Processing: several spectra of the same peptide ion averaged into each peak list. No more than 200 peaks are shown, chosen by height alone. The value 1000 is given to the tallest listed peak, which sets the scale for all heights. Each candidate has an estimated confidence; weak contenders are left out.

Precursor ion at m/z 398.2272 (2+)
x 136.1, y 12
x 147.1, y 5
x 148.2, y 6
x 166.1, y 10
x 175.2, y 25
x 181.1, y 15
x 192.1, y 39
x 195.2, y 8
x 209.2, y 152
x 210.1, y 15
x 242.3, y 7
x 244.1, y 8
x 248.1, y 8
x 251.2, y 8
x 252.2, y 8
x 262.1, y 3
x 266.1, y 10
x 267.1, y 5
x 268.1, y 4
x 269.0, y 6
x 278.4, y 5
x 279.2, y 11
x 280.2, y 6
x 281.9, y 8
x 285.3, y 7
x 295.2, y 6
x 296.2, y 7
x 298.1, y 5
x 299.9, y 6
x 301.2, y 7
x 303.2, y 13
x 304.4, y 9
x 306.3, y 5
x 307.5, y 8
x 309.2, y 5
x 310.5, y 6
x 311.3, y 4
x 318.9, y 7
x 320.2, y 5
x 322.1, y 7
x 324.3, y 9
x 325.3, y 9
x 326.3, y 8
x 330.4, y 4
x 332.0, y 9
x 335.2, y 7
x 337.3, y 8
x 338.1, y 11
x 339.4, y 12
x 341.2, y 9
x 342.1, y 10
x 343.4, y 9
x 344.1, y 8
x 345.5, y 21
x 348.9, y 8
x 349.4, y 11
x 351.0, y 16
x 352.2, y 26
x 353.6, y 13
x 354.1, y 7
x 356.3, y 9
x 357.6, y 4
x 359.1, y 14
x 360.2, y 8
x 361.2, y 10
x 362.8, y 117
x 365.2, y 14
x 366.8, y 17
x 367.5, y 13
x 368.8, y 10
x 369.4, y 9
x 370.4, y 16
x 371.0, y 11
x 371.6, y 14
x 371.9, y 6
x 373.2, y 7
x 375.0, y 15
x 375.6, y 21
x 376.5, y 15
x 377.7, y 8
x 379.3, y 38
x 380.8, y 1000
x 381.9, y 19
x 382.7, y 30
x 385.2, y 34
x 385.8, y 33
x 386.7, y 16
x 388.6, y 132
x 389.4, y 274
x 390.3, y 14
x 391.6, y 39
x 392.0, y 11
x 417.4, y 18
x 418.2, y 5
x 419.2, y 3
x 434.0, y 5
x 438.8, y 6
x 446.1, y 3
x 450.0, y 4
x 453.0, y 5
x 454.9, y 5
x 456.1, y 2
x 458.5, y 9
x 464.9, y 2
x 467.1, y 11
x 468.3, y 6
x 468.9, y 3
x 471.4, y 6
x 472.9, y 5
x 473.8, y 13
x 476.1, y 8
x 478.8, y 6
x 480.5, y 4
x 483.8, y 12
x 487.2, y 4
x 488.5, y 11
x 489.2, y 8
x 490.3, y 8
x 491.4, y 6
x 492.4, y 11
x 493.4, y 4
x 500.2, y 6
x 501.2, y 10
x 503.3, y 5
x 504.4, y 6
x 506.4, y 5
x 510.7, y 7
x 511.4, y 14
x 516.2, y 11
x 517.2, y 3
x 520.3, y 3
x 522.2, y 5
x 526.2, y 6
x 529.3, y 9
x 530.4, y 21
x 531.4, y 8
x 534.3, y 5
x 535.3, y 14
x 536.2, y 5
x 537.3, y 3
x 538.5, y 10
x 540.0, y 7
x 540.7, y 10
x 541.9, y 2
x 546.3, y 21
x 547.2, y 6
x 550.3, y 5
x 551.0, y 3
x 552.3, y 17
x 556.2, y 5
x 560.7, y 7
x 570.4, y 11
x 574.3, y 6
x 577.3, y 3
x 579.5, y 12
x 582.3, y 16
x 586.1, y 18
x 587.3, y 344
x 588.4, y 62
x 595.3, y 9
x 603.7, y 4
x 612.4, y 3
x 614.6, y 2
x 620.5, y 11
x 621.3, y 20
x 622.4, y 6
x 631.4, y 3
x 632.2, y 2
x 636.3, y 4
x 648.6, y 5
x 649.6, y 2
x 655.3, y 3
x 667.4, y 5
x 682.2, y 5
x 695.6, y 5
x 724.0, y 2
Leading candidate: AHGLLER - 99%
Modifications: none; Formula: C34H58N12O10; From protein: rRNA biogenesis protein rrp5 (rrp5, O74835); Position in protein: 1565-1571; Organism: Schizosaccharomyces pombe
Assignments: {"175.2": "y1", "192.1": "b2-NH3", "209.2": "b2", "362.8": "y6²⁺", "379.3": "b4", "389.4": "prec-H2O²⁺", "530.4": "y4", "531.4": "y4 isotope", "587.3": "y5", "588.4": "y5 isotope", "621.3": "b6", "622.4": "b6 isotope"}

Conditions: Organism of origin: Schizosaccharomyces pombe. Tandem mass spectra were obtained by CID. Fragments were measured at unit resolution, so match them within 0.5 m/z.